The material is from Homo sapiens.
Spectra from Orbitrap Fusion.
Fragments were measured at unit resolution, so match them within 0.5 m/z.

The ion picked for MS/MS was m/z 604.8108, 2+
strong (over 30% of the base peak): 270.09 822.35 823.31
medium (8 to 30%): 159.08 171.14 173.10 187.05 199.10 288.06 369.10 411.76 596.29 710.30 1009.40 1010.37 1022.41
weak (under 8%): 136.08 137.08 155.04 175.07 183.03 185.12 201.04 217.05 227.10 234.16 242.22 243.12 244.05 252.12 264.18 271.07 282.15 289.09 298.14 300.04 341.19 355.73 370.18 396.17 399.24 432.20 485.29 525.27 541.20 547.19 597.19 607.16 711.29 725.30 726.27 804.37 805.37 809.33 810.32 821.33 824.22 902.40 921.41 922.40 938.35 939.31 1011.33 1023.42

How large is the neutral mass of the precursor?
1207.607 Da, i.e. (m/z − 1.00728) × 2.

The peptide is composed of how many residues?
11 amino acid residues.

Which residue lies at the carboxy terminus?
Arginine (R).

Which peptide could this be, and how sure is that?
SVTVPEAENPR[Label:13C(6)15N(4)] (almost certain)

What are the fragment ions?
185.12 is y1, 282.15 is y2, 396.17 is y3, 525.27 is y4, 596.29 is y5, 725.30 is y6, 822.35 is y7, 411.76 is y7^2, 921.41 is y8, 1022.41 is y9, 187.05 is b2, 288.06 is b3, 264.18 is y2-H2O, 804.37 is y7-H2O, 805.37 is y7-NH3, 270.09 is b3-H2O, 369.10 is b4-H2O, 159.08 is a2, 597.19 is y5 isotope, 726.27 is y6 isotope, 823.31 is y7 isotope, 922.40 is y8 isotope, 1023.42 is y9 isotope

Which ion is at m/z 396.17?
The signal at m/z 396.17 is annotated y3: the last 3 residues (NPR), charge 1+.

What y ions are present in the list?
y1, y2, y3, y4, y5, y6, y7, y8 and y9.

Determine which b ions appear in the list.
b2 and b3.